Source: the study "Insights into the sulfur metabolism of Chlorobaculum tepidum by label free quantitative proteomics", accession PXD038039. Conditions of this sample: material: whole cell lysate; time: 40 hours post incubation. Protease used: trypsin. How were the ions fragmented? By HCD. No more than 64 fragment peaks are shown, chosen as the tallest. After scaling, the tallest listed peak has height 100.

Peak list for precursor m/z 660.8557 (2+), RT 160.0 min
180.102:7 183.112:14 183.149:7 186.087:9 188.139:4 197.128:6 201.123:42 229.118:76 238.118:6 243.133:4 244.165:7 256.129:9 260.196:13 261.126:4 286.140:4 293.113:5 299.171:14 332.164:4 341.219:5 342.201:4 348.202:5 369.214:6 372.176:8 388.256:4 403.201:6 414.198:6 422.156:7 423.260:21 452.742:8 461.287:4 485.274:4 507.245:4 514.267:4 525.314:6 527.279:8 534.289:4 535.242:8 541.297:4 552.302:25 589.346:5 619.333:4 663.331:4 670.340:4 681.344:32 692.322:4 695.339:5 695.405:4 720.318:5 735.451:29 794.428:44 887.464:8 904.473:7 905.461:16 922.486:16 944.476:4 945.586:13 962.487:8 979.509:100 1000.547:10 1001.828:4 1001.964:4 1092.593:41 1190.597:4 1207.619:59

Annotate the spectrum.
260.196 y2, 423.260 y3, 552.302 y4, 681.344 y5, 794.428 y6, 922.486 y7, 979.509 y8, 1092.593 y9, 1207.619 y10, 229.118 b2, 342.201 b3, 527.279 b5, 534.289 y4-H2O, 663.331 y5-H2O, 904.473 y7-H2O, 905.461 y7-NH3, 452.742 y7-H2O^2+, 962.487 y8-NH3, 1190.597 y10-NH3, 201.123 a2, 186.087 int(GQ), 243.133 int(LE), 286.140 int(DLG), 293.113 int(EY), 299.171 int(LGQ), 372.176 int(LEE), 414.198 int(DLGQ), 422.156 int(EEY), 535.242 int(LEEY)

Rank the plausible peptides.
IDLGQLEEYLK
Confidence: 99%